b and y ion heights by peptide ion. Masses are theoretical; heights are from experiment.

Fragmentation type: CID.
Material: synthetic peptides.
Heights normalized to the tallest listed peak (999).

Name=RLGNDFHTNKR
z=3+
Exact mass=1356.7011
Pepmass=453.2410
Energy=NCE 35
[556.284,999] <b5>
[401.720,807] <y6 2+>
[518.305,332] <y4>
[703.352,197] <b6>
[328.185,165] <y5 2+>
[175.119,97] <y1>
[592.302,80] <b10 2+>
[655.363,65] <y5>
[417.257,64] <y3>
[420.709,63] <b7 2+>
[601.307,51] <y10 2+>
[528.255,44] <b9 2+>
[471.233,41] <b8 2+>
[303.214,15] <y2>
[544.765,12] <y9 2+>
[840.411,9] <b7>
[270.192,8] <b2>
[259.656,7] <y4 2+>
[459.233,7] <y7 2+>
[327.214,6] <b3>
[278.646,6] <b5 2+>
[516.255,4] <y8 2+>
[941.459,4] <b8>
[802.432,3] <y6>
[209.132,3] <y3 2+>
[221.132,2] <b4 2+>
[1055.502,2] <b9>
[352.180,2] <b6 2+>
[152.111,1] <y2 2+>
[1088.523,1] <y9>
[917.459,1] <y7>
[164.111,1] <b3 2+>

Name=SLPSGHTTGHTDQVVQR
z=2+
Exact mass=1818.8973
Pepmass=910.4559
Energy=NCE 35
[810.398,999] <y15 2+>
[629.373,320] <y5>
[1140.576,219] <y10>
[1241.623,213] <y11>
[1039.528,189] <y9>
[1191.539,177] <b12>
[845.448,129] <y7>
[982.506,110] <y8>
[744.400,72] <y6>
[680.336,70] <b7>
[718.355,63] <y13 2+>
[689.845,58] <y12 2+>
[709.837,52] <b14 2+>
[975.464,52] <b10>
[402.246,46] <y3>
[1418.666,40] <b14>
[866.940,38] <y16 2+>
[781.384,37] <b8>
[1517.734,35] <b15>
[579.289,34] <b6>
[1645.793,33] <b16>
[838.405,30] <b9>
[501.314,30] <y4>
[1522.736,28] <y14>
[761.871,26] <y14 2+>
[1076.512,25] <b11>
[1378.682,23] <y12>
[1319.597,21] <b13>
[303.178,21] <y2>
[621.315,20] <y11 2+>
[1435.704,20] <y13>
[1619.788,17] <y15>
[759.371,9] <b15 2+>
[823.400,7] <b16 2+>
[385.208,7] <b4>
[660.302,6] <b13 2+>
[520.268,4] <y9 2+>
[570.791,2] <y10 2+>
[442.230,2] <b5>
[488.236,1] <b10 2+>
[596.273,1] <b12 2+>
[298.176,1] <b3>
[491.757,1] <y8 2+>
[391.196,1] <b8 2+>

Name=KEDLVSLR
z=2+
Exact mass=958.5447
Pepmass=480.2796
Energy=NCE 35
[831.457,999] <y7>
[702.414,758] <y6>
[587.388,381] <y5>
[474.303,260] <y4>
[375.235,230] <y3>
[373.172,136] <b3>
[585.324,70] <b5>
[258.145,69] <b2>
[175.119,43] <y1>
[785.440,42] <b7>
[288.203,29] <y2>
[672.356,15] <b6>
[486.256,8] <b4>
[294.197,6] <y5 2+>
[393.224,4] <b7 2+>
[416.232,2] <y7 2+>
[336.682,1] <b6 2+>
[293.166,1] <b5 2+>

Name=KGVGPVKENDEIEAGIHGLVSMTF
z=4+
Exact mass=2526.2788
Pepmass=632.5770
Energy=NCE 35
[681.701,999] <b20 3+>
[748.372,990] <y21 3+>
[754.380,571] <y7>
[754.391,571] <b22 3+>
[710.711,472] <b21 3+>
[591.976,446] <b17 3+>
[866.914,302] <y16 2+>
[698.359,212] <b13 2+>
[267.134,188] <y2>
[648.678,186] <b19 3+>
[584.275,135] <y5>
[1022.047,132] <b20 2+>
[795.472,105] <b8>
[610.983,102] <b18 3+>
[1065.563,102] <b21 2+>
[818.931,94] <b16 2+>
[762.389,85] <b15 2+>
[512.775,80] <b10 2+>
[485.206,80] <y4>
[809.893,59] <y15 2+>
[1131.083,54] <b22 2+>
[666.430,53] <b7>
[800.402,48] <y23 3+>
[729.365,48] <y20 3+>
[538.335,45] <b6>
[697.359,41] <y6>
[972.513,37] <b19 2+>
[733.878,36] <b14 2+>
[891.439,32] <y8>
[398.174,29] <y3>
[398.240,29] <b8 2+>
[1132.582,26] <y11>
[687.858,22] <y13 2+>
[546.290,19] <b16 3+>
[887.460,19] <b17 2+>
[508.595,19] <b15 3+>
[342.186,14] <b10 3+>
[342.214,14] <b4>
[439.266,14] <b5>
[502.765,14] <y9 2+>
[489.588,13] <b14 3+>
[752.379,13] <y14 2+>
[1024.542,12] <b10>
[531.276,10] <y10 2+>
[285.192,10] <b3>
[931.435,8] <y17 2+>
[909.515,8] <b9>
[1004.523,6] <y9>
[455.261,6] <b9 2+>
[1093.544,6] <y20 2+>
[385.200,6] <b11 3+>
[222.815,5] <b7 3+>
[303.843,5] <b9 3+>
[265.829,3] <b8 3+>
[186.124,2] <b2>
[995.483,2] <y18 2+>
[1266.669,2] <b12>
[1061.545,2] <y10>
[1181.607,1] <b23 2+>
[1153.585,1] <b11>
[631.316,1] <y12 2+>
[1261.625,1] <y12>
[1395.711,1] <b13>
[220.137,1] <b5 2+>

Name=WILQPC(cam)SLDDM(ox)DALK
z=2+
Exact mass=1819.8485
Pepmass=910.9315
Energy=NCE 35
[1280.550,999] <y11>
[640.779,205] <y11 2+>
[541.313,144] <b4>
[761.350,138] <y13 2+>
[300.171,78] <b2>
[823.350,71] <y7>
[708.323,65] <y6>
[1521.692,60] <y13>
[1408.608,59] <y12>
[413.255,52] <b3>
[704.808,45] <y12 2+>
[998.513,37] <b8>
[1228.567,30] <b10>
[593.296,30] <y5>
[1113.540,27] <b9>
[1023.466,27] <y9>
[1674.750,25] <b14>
[798.397,25] <b6>
[936.434,22] <y8>
[885.429,21] <b7>
[1183.497,20] <y10>
[1375.602,14] <b11>
[446.261,13] <y4>
[1490.629,11] <b12>
[638.366,11] <b5>
[331.234,10] <y3>
[1561.666,8] <b13>
[592.252,8] <y10 2+>
[412.179,5] <y7 2+>
[468.721,3] <y8 2+>
[1634.776,2] <y14>
[512.237,2] <y9 2+>
[260.197,1] <y2>

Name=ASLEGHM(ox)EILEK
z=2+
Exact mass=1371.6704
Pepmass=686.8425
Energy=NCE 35
[972.482,999] <y8>
[984.445,483] <b9>
[1226.572,454] <b11>
[1097.530,399] <b10>
[389.239,378] <y3>
[389.704,378] <y6 2+>
[778.401,370] <y6>
[915.460,315] <y7>
[1101.525,307] <y9>
[502.324,289] <y4>
[871.361,273] <b8>
[595.283,242] <b6>
[651.324,233] <y11 2+>
[486.745,227] <y8 2+>
[631.366,181] <y5>
[276.155,172] <y2>
[458.225,139] <b5>
[458.234,139] <y7 2+>
[401.203,95] <b4>
[742.319,86] <b7>
[613.790,61] <b11 2+>
[549.268,51] <b10 2+>
[492.726,41] <b9 2+>
[1214.609,36] <y10>
[272.160,28] <b3>
[371.663,16] <b7 2+>
[436.184,13] <b8 2+>
[298.145,8] <b6 2+>
[1301.641,3] <y11>

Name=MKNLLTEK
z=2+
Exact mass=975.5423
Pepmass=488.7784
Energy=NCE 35
[717.414,999] <y6>
[423.258,207] <y7 2+>
[603.371,157] <y5>
[845.509,149] <y7>
[377.203,132] <y3>
[260.143,131] <b2>
[600.354,75] <b5>
[830.444,69] <b7>
[374.186,57] <b3>
[701.401,39] <b6>
[276.155,27] <y2>
[147.113,17] <y1>
[359.211,14] <y6 2+>
[244.138,4] <b4 2+>
[302.189,1] <y5 2+>
[351.204,1] <b6 2+>
[490.287,1] <y4>

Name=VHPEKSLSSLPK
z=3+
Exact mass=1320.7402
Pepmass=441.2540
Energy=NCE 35
[237.135,999] <b2>
[531.314,138] <y5>
[357.250,80] <y3>
[244.166,75] <y2>
[591.325,69] <b5>
[731.430,67] <y7>
[430.266,61] <y8 2+>
[539.798,51] <b10 2+>
[611.843,50] <y11 2+>
[859.525,48] <y8>
[396.224,43] <b7 2+>
[644.398,31] <y6>
[366.219,26] <y7 2+>
[588.325,20] <b11 2+>
[147.113,15] <y1>
[494.787,14] <y9 2+>
[463.230,12] <b4>
[339.682,10] <b6 2+>
[296.166,8] <b5 2+>
[483.256,7] <b9 2+>
[322.703,7] <y6 2+>
[988.567,6] <y9>
[444.282,4] <y4>
[334.187,4] <b3>
[222.644,3] <y4 2+>
[678.357,3] <b6>
[266.160,2] <y5 2+>
[232.119,1] <b4 2+>
[179.128,1] <y3 2+>
[1078.589,1] <b10>
[791.441,1] <b7>
[1085.620,1] <y10>
[878.473,1] <b8>
[965.505,1] <b9>

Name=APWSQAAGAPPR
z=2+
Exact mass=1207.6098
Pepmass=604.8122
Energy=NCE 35
[369.224,999] <y3>
[840.400,650] <b9>
[497.283,327] <y5>
[569.294,299] <y11 2+>
[639.357,242] <y7>
[568.320,241] <y6>
[854.448,230] <y9>
[570.267,143] <b5>
[767.416,124] <y8>
[1040.527,120] <y10>
[641.304,119] <b6>
[712.341,114] <b7>
[520.767,112] <y10 2+>
[440.262,104] <y4>
[769.363,66] <b8>
[355.176,59] <b3>
[442.208,34] <b4>
[272.172,27] <y2>
[175.119,25] <y1>
[937.453,21] <b10>
[384.212,14] <y8 2+>
[1034.505,8] <b11>
[169.097,1] <b2>
[320.182,1] <y7 2+>

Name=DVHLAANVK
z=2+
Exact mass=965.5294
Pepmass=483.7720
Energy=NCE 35
[615.382,999] <y6>
[502.298,801] <y5>
[352.162,605] <b3>
[431.261,365] <y4>
[465.246,269] <b4>
[752.441,207] <y7>
[820.431,126] <b8>
[536.283,116] <b5>
[251.653,100] <y5 2+>
[721.363,86] <b7>
[607.320,68] <b6>
[360.224,52] <y3>
[376.724,38] <y7 2+>
[246.181,32] <y2>
[147.113,31] <y1>
[215.103,21] <b2>
[308.195,17] <y6 2+>
[410.719,2] <b8 2+>
[216.134,2] <y4 2+>
[851.510,2] <y8>
[268.645,1] <b5 2+>
[233.126,1] <b4 2+>

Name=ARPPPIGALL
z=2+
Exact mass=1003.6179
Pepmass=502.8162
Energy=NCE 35
[437.269,999] <b9 2+>
[777.487,331] <y8>
[760.446,224] <b8>
[380.727,183] <b8 2+>
[228.146,157] <b2>
[245.186,63] <y2>
[632.388,52] <b6>
[873.531,34] <b9>
[373.245,21] <y4>
[689.409,12] <b7>
[345.208,5] <b7 2+>
[316.223,4] <y3>
[467.298,2] <y9 2+>
[680.434,2] <y7>
[325.198,2] <b3>
[583.381,2] <y6>
[422.251,1] <b4>
[486.329,1] <y5>
[519.304,1] <b5>
[260.156,1] <b5 2+>

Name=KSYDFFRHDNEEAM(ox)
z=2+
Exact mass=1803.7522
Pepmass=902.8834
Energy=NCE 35
[820.360,999] <b13 2+>
[838.836,896] <y13 2+>
[784.842,431] <b12 2+>
[1196.548,333] <b9>
[1311.542,239] <y10>
[720.321,179] <b11 2+>
[494.225,154] <b4>
[944.462,111] <b7>
[795.320,105] <y12 2+>
[861.304,98] <y7>
[609.218,83] <y5>
[1081.521,74] <b8>
[655.799,59] <b10 2+>
[656.275,59] <y10 2+>
[1017.405,56] <y8>
[1439.634,52] <b11>
[1164.474,49] <y9>
[495.176,36] <y4>
[1310.591,36] <b10>
[788.361,35] <b6>
[598.778,26] <b9 2+>
[1426.569,25] <y11>
[1568.676,23] <b12>
[713.788,18] <y11 2+>
[641.293,18] <b5>
[724.245,17] <y6>
[1676.665,12] <y13>
[1639.714,11] <b13>
[1589.633,10] <y12>
[366.133,9] <y3>
[431.156,7] <y7 2+>
[541.264,6] <b8 2+>
[379.198,4] <b3>
[509.206,4] <y8 2+>

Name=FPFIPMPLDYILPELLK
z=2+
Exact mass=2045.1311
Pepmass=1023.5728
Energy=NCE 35
[1541.865,999] <y13>
[1313.771,187] <y11>
[505.281,182] <b4>
[771.436,110] <y13 2+>
[1447.769,102] <b12>
[392.197,102] <b3>
[599.376,94] <y5>
[827.978,72] <y14 2+>
[988.608,69] <y8>
[657.389,63] <y11 2+>
[733.374,51] <b6>
[712.460,42] <y6>
[1058.538,40] <b9>
[1444.812,27] <y12>
[943.511,27] <b8>
[950.039,24] <y16 2+>
[1334.685,24] <b11>
[1544.822,24] <b13>
[1654.949,21] <y14>
[1103.635,20] <y9>
[825.544,14] <y7>
[1802.017,13] <y15>
[602.334,9] <b5>
[1673.865,9] <b14>
[1216.719,7] <y10>
[901.512,6] <y15 2+>
[1900.033,6] <b16>
[1786.949,6] <b15>
[830.427,6] <b7>
[1221.601,6] <b10>
[373.281,5] <y3>
[502.324,2] <y4>
[552.321,2] <y9 2+>
[494.808,1] <y8 2+>

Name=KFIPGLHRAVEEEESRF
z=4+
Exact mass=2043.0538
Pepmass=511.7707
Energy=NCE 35
[552.609,999] <y14 3+>
[538.262,544] <y4>
[409.219,452] <y3>
[459.926,413] <b12 3+>
[828.410,358] <y14 2+>
[667.305,275] <y5>
[689.385,264] <b12 2+>
[694.831,253] <y11 2+>
[590.304,233] <y15 3+>
[416.912,233] <b11 3+>
[624.864,223] <b11 2+>
[463.557,202] <y11 3+>
[753.907,149] <b13 2+>
[560.343,132] <b10 2+>
[626.302,119] <y10 2+>
[796.347,112] <y6>
[475.290,105] <b8 2+>
[626.999,100] <b16 3+>
[373.898,77] <b10 3+>
[543.329,67] <b5>
[520.258,64] <y13 3+>
[322.187,56] <y2>
[389.255,56] <b3>
[656.413,54] <b6>
[166.086,47] <y1>
[779.884,44] <y13 2+>
[925.390,34] <y7>
[501.251,28] <y12 3+>
[574.965,25] <b15 3+>
[397.240,24] <b7 2+>
[340.875,21] <b9 3+>
[317.196,18] <b8 3+>
[276.171,14] <b2>
[751.373,12] <y12 2+>
[398.677,11] <y6 2+>
[269.635,10] <y4 2+>
[334.156,10] <y5 2+>
[548.251,10] <y9 2+>
[818.428,9] <b14 2+>
[486.307,8] <b4>
[195.131,7] <b3 2+>
[639.327,7] <y16 3+>
[1119.679,5] <b10>
[272.168,5] <b5 2+>
[1024.458,4] <y8>
[1095.495,3] <y9>
[793.472,3] <b7>
[884.952,2] <y15 2+>
[1248.721,1] <b11>
[205.113,1] <y3 2+>
[265.162,1] <b7 3+>
[510.809,1] <b9 2+>